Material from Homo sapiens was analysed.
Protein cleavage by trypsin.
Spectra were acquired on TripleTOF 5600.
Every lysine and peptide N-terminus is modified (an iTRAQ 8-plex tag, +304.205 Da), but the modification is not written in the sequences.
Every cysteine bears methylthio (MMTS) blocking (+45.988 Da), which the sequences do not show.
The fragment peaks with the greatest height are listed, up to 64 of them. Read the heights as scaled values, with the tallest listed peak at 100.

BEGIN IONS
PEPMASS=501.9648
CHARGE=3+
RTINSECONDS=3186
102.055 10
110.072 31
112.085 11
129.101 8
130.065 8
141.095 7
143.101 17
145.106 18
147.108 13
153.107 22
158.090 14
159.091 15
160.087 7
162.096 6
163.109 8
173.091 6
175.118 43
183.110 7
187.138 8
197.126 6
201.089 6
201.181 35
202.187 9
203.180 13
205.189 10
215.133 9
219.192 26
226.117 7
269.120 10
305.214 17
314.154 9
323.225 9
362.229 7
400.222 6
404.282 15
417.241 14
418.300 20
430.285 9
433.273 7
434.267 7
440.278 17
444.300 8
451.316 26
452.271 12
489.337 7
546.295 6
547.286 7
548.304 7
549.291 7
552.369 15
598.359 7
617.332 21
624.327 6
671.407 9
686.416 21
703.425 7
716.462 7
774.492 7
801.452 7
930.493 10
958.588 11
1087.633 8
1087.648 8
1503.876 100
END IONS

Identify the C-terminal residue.
Arginine, symbol R.

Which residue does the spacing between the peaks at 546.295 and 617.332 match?
Peak-to-peak difference 71.037; matches alanine (A), residue mass 71.037.

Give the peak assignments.
175.118 is y1; 417.241 is y3; 546.295 is y4; 617.332 is y5; 801.452 is y7; 930.493 is y8; 418.300 is b1; 774.492 is b4; 958.588 is b6; 1087.648 is b7; 158.090 is y1-NH3; 400.222 is y3-NH3; 686.416 is b3-NH3; 102.055 is Imm-E; 305.214 is cleaved tag

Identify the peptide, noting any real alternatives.
LREAIAELER
Confidence in the match: near certain, 99%

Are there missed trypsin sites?
1, C-terminal to R2.